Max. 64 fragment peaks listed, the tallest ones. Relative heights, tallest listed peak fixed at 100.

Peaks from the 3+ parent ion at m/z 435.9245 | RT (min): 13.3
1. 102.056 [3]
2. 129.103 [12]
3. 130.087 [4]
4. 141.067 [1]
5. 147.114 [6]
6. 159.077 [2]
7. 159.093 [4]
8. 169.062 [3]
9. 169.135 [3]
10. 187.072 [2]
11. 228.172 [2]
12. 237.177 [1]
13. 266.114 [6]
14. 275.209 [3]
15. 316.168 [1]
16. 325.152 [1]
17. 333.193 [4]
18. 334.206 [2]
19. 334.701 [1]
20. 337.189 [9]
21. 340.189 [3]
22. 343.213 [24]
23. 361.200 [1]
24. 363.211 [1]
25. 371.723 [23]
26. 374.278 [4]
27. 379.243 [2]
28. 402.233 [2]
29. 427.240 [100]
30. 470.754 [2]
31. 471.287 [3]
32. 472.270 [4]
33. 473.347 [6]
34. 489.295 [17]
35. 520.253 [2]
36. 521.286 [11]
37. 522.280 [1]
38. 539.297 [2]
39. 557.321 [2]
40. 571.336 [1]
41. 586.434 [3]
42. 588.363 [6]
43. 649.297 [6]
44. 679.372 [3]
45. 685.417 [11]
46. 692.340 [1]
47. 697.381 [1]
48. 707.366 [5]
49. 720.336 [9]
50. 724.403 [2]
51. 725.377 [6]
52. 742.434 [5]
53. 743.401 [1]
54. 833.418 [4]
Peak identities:
147.114,y1 +K
275.209,y2 +K
374.278,y3 +V
473.347,y4 +V
237.177,y4++
586.434,y5 +L
520.253,b4
649.297,b5 +E
325.152,b5++
720.336,b6 +A
833.418,b7 +L
129.103,y1-H2O
130.087,y1-NH3
571.336,y10-NH3++
363.211,a3
692.340,a6
102.056,imm(E)
Best candidate: FRSEEALVVKK
Confidence: 90%
Also possible: n/a
Calculated monoisotopic mass: 1304.7452 Da
Precursor error: +4.9 ppm
Matched intensity: 20%
Bonds covered: 7 of 10
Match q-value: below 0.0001
Precursor neutral mass: 1304.752 Da
Residues the ladder does not order: F1-E4

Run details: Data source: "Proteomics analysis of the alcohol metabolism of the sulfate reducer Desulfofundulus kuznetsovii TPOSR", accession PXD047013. The sample derives from Desulfofundulus sp. TPOSR. Enzyme used for proteolysis: trypsin. Instrument used: Orbitrap Exploris 480. Fragmentation used: HCD.